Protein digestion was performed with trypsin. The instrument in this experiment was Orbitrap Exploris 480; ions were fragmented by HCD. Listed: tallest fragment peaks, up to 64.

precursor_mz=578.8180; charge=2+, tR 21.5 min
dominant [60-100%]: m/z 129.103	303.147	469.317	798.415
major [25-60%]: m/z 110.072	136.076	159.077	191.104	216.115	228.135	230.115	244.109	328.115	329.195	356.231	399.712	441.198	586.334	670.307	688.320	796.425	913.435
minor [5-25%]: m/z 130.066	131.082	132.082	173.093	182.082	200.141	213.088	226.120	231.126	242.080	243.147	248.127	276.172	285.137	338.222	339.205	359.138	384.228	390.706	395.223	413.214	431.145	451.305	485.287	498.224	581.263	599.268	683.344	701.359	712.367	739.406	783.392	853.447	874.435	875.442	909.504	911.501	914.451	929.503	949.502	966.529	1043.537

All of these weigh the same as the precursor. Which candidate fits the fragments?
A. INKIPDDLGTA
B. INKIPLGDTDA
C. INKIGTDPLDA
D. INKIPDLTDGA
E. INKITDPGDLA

INKIPDDLGTA, option A. Totals of matched b and y ions: 11 for A, 6 for B, 6 for C, 6 for D and 6 for E.

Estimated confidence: confident, 99%
Fragment annotation:
* 191.104 = y2
* 248.127 = y3
* 688.320 = y7
* 929.503 = y9
* 1043.537 = y10
* 228.135 = b2
* 356.231 = b3
* 469.317 = b4
* 796.425 = b7
* 909.504 = b8
* 966.529 = b9
* 173.093 = y2-H2O
* 230.115 = y3-H2O
* 670.307 = y7-H2O
* 783.392 = y8-H2O
* 911.501 = y9-H2O
* 338.222 = b3-H2O
* 339.205 = b3-NH3
* 451.305 = b4-H2O
* 949.502 = b9-NH3
* 200.141 = a2
* 328.115 = internal PDD
* 441.198 = internal IPDD
* 498.224 = internal PDDLG
* 599.268 = internal PDDLGT